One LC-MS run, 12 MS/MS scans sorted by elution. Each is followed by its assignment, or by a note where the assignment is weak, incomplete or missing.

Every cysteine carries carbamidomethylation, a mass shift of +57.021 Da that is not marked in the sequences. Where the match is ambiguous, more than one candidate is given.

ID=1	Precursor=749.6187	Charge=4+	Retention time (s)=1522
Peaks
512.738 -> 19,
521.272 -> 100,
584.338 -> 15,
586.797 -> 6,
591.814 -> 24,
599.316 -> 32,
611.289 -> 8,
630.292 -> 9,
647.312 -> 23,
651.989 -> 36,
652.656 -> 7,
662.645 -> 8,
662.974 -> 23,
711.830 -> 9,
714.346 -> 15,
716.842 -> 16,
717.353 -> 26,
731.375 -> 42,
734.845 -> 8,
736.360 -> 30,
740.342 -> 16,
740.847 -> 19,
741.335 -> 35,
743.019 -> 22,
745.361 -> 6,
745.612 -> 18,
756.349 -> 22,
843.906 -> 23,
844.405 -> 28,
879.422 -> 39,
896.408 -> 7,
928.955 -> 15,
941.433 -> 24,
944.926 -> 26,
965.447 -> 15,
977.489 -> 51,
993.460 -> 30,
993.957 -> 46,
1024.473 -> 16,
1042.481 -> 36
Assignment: EEARQPTETPVASQSSDKPSRDPETPR
Assignment confidence: 90%
Not ruled out: n/a
Ion assignments: 599.316 -> y5; 714.346 -> y6; 591.814 -> y10 2+; 736.360 -> y13 2+; 843.906 -> y15 2+; 879.422 -> y16 2+; 928.955 -> y17 2+; 977.489 -> y18 2+; 651.989 -> y18 3+; 717.353 -> y26 4+; 941.433 -> b8; 1042.481 -> b9; 1024.473 -> b9-H2O; 512.738 -> b9-H2O 2+; 611.289 -> b11-NH3 2+; 745.361 -> precursor-NH3 4+; 745.612 -> precursor-NH3 4+ isotope; 844.405 -> y15 2+ isotope

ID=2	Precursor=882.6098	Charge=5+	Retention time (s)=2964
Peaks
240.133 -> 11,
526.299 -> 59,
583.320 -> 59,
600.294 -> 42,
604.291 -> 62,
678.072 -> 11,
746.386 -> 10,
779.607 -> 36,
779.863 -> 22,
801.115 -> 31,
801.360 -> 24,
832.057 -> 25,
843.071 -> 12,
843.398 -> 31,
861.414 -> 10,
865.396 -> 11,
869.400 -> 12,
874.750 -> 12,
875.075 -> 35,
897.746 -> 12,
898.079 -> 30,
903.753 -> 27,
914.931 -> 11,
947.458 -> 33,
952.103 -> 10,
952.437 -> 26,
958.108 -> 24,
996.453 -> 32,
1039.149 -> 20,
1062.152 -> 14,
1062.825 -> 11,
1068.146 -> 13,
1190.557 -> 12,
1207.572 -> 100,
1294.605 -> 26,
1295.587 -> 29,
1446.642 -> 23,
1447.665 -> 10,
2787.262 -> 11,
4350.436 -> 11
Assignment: KQPHGGQQKPSYGSGYQSHQGQQQSYNQSPYSNYGPPQGK isolated at M+1
Assignment confidence: 50%
Not ruled out: KQPHGGQQKPSYGSGYQSHQGQQQSYN[+0.9840]QSPYSNYGPPQGK, 5%; KQPHGGQQKPSYGSGYQSHQGQQQ[+0.9840]SYNQSPYSNYGPPQGK, 5%; KQPHGGQQKPSYGSGYQSHQGQQ[+0.9840]QSYNQSPYSNYGPPQGK, 5%
Ion assignments, taking the likeliest candidate: 526.299 -> y5; 583.320 -> y6; 746.386 -> y7; 947.458 -> y9; 1207.572 -> y11; 604.291 -> y11 2+; 1294.605 -> y12; 914.931 -> b17 2+; 832.057 -> b23 3+; 874.750 -> b24 3+; 903.753 -> b25 3+; 958.108 -> b26 3+; 843.398 -> y8-NH3; 1190.557 -> y11-NH3; 240.133 -> b2-NH3

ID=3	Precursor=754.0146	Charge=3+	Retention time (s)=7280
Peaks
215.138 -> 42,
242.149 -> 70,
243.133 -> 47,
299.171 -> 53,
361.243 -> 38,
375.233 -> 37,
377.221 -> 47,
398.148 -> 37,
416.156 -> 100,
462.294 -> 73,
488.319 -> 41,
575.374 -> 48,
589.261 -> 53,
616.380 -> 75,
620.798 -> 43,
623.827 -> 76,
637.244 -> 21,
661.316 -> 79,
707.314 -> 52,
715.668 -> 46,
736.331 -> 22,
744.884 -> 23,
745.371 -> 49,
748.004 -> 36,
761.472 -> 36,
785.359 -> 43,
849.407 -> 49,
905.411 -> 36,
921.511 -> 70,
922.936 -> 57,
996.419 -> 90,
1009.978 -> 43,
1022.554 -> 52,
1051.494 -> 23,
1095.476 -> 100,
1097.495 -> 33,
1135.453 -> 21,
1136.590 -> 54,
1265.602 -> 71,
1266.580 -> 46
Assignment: DYHFKVDN[+0.9840]DENEHQLSLR
Assignment confidence: 95%
Not ruled out: n/a
Ion assignments: 375.233 -> y3; 488.319 -> y4; 616.380 -> y5; 377.221 -> y6 2+; 620.798 -> y10 2+; 785.359 -> y13 2+; 849.407 -> y14 2+; 922.936 -> y15 2+; 661.316 -> y16 3+; 715.668 -> y17 3+; 416.156 -> b3; 905.411 -> b7; 1135.453 -> b9; 398.148 -> b3-H2O; 748.004 -> precursor-H2O 3+

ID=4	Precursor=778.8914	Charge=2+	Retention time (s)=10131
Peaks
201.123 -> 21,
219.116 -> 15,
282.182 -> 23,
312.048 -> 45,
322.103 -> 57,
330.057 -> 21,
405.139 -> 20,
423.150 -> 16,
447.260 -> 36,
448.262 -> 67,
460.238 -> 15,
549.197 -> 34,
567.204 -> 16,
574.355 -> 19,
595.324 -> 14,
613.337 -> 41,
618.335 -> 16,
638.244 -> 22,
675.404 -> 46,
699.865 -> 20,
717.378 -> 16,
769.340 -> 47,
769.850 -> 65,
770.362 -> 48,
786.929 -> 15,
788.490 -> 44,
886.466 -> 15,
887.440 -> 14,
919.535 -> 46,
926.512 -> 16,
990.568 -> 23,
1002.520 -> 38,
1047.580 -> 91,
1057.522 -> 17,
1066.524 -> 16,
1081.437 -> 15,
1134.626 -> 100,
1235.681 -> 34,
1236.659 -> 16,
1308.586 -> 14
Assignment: [+43.0058]-DYTSGAMLTGELKK
Assignment confidence: 99%
Not ruled out: n/a
Ion assignments: 574.355 -> y5; 675.404 -> y6; 788.490 -> y7; 919.535 -> y8; 990.568 -> y9; 1047.580 -> y10; 1134.626 -> y11; 1235.681 -> y12; 618.335 -> y12 2+; 699.865 -> y13 2+; 322.103 -> b2; 423.150 -> b3; 567.204 -> b5; 638.244 -> b6; 405.139 -> b3-H2O; 549.197 -> b5-H2O; 770.362 -> precursor-NH3 2+

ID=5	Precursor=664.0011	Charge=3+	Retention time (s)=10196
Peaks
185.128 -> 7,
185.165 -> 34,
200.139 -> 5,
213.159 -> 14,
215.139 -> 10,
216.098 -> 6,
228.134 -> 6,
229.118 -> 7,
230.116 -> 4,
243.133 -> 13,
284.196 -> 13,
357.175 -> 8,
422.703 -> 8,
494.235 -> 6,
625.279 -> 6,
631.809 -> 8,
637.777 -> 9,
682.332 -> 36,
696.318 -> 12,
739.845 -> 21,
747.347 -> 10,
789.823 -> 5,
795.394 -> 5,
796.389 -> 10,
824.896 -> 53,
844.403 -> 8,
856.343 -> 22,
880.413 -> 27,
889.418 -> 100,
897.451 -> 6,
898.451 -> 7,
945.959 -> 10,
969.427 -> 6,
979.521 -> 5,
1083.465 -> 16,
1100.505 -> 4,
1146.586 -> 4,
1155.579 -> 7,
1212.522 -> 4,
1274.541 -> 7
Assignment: VIEGLDTGLQGMCVGERR
Assignment confidence: 90%
Not ruled out: n/a
Ion assignments: 631.809 -> y11 2+; 682.332 -> y12 2+; 739.845 -> y13 2+; 796.389 -> y14 2+; 824.896 -> y15 2+; 889.418 -> y16 2+; 945.959 -> y17 2+; 213.159 -> b2; 880.413 -> y16-H2O 2+; 185.165 -> a2; 215.139 -> internal IE-CO; 229.118 -> internal LD; 243.133 -> internal IE

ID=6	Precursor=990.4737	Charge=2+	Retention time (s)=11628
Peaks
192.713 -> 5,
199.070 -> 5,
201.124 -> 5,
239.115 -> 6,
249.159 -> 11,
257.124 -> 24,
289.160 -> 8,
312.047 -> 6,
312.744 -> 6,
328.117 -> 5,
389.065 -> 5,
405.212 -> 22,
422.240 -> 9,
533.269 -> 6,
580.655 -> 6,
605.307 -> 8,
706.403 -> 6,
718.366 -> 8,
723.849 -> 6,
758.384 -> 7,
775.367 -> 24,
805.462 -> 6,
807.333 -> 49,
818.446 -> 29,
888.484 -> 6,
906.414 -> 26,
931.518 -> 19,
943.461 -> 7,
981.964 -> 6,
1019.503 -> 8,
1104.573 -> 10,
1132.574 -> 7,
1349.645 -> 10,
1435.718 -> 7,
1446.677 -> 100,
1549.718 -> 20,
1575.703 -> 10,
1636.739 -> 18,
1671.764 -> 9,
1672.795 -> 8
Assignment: YLQQPGCLLVGTNMDNR isolated at M+1
Assignment confidence: 85%
Not ruled out: YLQQ[+0.9840]PGCLLVGTNMDNR, 5%
Either deamidation, or the instrument picked a heavier isotope.
Ion assignments, taking the likeliest candidate: 289.160 -> y2; 807.333 -> y7; 906.414 -> y8; 1019.503 -> y9; 1132.574 -> y10; 1349.645 -> y12; 1446.677 -> y13; 723.849 -> y13 2+; 405.212 -> b3; 533.269 -> b4; 1672.795 -> b15-H2O; 249.159 -> a2; 257.124 -> internal QQ

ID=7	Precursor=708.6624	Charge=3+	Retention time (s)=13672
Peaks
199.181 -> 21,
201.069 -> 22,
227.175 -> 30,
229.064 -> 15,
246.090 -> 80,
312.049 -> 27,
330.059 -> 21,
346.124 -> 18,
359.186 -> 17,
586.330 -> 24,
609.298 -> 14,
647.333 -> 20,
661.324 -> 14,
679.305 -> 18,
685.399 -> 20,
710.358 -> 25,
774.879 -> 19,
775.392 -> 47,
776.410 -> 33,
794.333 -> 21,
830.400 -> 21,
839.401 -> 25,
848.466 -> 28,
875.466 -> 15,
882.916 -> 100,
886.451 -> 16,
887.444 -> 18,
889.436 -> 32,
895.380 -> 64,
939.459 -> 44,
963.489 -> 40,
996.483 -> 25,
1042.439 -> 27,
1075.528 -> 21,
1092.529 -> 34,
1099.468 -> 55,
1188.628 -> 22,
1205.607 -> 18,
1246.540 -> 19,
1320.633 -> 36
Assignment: MNLSEEVDLEDYVARPDK isolated at M+1
Assignment confidence: 90%
Not ruled out: n/a
Ion assignments: 586.330 -> y5; 685.399 -> y6; 848.466 -> y7; 963.489 -> y8; 1092.529 -> y9; 1205.607 -> y10; 1320.633 -> y11; 710.358 -> y12 2+; 774.879 -> y13 2+; 839.401 -> y14 2+; 939.459 -> y16 2+; 996.483 -> y17 2+; 246.090 -> b2; 882.916 -> b15 2+; 830.400 -> y14-H2O 2+; 229.064 -> b2-NH3; 346.124 -> internal SEE

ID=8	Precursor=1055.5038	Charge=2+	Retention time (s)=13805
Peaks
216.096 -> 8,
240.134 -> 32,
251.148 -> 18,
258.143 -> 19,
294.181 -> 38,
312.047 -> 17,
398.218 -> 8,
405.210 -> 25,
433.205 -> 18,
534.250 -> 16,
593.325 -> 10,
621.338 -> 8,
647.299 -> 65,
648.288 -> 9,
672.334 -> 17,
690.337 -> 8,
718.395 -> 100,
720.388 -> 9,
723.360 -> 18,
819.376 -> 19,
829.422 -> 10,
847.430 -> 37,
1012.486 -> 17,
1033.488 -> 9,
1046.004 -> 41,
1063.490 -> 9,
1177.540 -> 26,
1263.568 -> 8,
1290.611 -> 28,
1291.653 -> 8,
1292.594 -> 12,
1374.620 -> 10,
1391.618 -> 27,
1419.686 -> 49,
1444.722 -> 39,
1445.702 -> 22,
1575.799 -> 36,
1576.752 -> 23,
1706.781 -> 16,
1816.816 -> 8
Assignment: EKFEGVELNTDEPPMVFK isolated at M+1
Assignment confidence: 90%
Not ruled out: n/a
Ion assignments: 294.181 -> y2; 621.338 -> y5; 718.395 -> y6; 847.430 -> y7; 1063.490 -> y9; 1177.540 -> y10; 1290.611 -> y11; 1419.686 -> y12; 258.143 -> b2; 405.210 -> b3; 534.250 -> b4; 690.337 -> b6; 819.376 -> b7; 1391.618 -> b12; 829.422 -> y7-H2O; 240.134 -> b2-H2O; 672.334 -> b6-H2O; 1374.620 -> b12-NH3; 1046.004 -> precursor-H2O 2+; 216.096 -> internal NT; 433.205 -> internal FEGV

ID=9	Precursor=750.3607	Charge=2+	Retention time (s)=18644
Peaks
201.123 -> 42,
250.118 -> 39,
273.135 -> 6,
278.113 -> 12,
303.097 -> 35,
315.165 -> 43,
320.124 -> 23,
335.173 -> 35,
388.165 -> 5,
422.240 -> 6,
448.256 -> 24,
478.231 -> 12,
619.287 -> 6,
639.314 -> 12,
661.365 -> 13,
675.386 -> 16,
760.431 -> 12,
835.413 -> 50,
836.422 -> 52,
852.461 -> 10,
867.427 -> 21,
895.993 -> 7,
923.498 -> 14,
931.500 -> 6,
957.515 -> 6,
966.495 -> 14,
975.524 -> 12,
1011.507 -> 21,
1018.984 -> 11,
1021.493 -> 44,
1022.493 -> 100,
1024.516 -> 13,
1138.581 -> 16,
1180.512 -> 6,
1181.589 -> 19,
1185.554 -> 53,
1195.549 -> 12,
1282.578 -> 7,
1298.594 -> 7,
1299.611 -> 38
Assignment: SLNYWCNLLGMK isolated at M+1
Assignment confidence: 90%
Not ruled out: n/a
Ion assignments: 335.173 -> y3; 448.256 -> y4; 675.386 -> y6; 835.413 -> y7; 1021.493 -> y8; 1298.594 -> y10; 201.123 -> b2; 315.165 -> b3; 478.231 -> b4; 388.165 -> internal CNL; 836.422 -> y7 isotope; 1022.493 -> y8 isotope

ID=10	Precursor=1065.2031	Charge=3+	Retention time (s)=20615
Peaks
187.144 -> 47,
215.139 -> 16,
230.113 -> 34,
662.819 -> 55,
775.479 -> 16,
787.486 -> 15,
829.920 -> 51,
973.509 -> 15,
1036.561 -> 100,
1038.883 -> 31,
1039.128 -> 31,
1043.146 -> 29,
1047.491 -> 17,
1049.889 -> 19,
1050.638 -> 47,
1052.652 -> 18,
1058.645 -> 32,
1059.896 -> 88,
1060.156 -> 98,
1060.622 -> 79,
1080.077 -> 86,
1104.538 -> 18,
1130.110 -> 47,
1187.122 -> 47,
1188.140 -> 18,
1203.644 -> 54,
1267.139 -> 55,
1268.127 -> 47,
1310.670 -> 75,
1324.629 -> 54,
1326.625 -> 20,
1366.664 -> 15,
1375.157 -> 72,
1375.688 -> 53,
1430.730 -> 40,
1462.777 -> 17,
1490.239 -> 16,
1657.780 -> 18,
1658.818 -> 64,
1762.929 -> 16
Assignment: TLTQESCDVSPVLTQAMEALQDRPVLYK isolated at M+1
Assignment confidence: 80%
Not ruled out: TLTQ[+0.9840]ESCDVSPVLTQAMEALQDRPVLYK, 10%
Either deamidation, or the instrument picked a heavier isotope.
Ion assignments, taking the likeliest candidate: 775.479 -> y6; 1462.777 -> y12; 1762.929 -> y15; 1036.561 -> y18 2+; 1080.077 -> y19 2+; 1187.122 -> y21 2+; 1267.139 -> y22 2+; 1310.670 -> y23 2+; 215.139 -> b2; 1366.664 -> y24-NH3 2+; 187.144 -> a2

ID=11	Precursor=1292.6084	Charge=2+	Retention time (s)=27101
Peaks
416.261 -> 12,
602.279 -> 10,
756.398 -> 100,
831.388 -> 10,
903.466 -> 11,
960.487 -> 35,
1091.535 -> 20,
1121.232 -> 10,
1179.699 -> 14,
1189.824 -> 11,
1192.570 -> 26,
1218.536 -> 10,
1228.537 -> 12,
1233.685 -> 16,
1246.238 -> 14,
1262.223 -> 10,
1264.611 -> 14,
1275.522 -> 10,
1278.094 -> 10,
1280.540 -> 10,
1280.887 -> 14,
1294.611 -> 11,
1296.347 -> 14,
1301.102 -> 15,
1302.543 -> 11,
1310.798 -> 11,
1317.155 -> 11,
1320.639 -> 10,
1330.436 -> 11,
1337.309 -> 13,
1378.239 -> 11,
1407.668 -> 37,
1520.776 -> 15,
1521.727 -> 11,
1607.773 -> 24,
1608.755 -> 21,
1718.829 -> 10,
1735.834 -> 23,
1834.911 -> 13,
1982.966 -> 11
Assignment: NSSLAEFVQSLSQTMGFPQDQIR isolated at M+1
Assignment confidence: 75%
Not ruled out: N[+0.9840]SSLAEFVQSLSQTMGFPQDQIR, 10%
Either deamidation, or the instrument picked a heavier isotope.
Ion assignments, taking the likeliest candidate: 416.261 -> y3; 756.398 -> y6; 903.466 -> y7; 960.487 -> y8; 1091.535 -> y9; 1192.570 -> y10; 1320.639 -> y11; 1407.668 -> y12; 1607.773 -> y14; 1735.834 -> y15; 1834.911 -> y16; 602.279 -> b6; 1718.829 -> y15-NH3; 831.388 -> b8-NH3

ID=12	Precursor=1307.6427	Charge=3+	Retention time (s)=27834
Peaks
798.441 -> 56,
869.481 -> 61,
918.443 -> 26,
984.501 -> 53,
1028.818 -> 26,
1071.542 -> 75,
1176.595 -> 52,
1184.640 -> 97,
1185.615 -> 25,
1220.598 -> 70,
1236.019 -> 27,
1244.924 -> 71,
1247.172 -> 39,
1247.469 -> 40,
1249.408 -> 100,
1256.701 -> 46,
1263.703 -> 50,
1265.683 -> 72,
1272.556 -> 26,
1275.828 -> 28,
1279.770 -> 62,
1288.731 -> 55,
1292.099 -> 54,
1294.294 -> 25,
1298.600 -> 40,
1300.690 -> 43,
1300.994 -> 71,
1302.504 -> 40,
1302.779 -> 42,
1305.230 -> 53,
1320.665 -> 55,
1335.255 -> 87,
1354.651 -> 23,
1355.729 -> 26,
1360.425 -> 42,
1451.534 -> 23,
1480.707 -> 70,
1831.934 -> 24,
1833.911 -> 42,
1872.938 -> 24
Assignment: AMCTDLLLACFICPAVVNPEQYGIISDAPINEVAR
Assignment confidence: 60%
Not ruled out: n/a
Ion assignments: 798.441 -> y7; 869.481 -> y8; 984.501 -> y9; 1071.542 -> y10; 1184.640 -> y11; 1176.595 -> y22 2+; 918.443 -> b8

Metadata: Sample species: Homo sapiens. The proteins had been digested by trypsin. Fragmentation = HCD.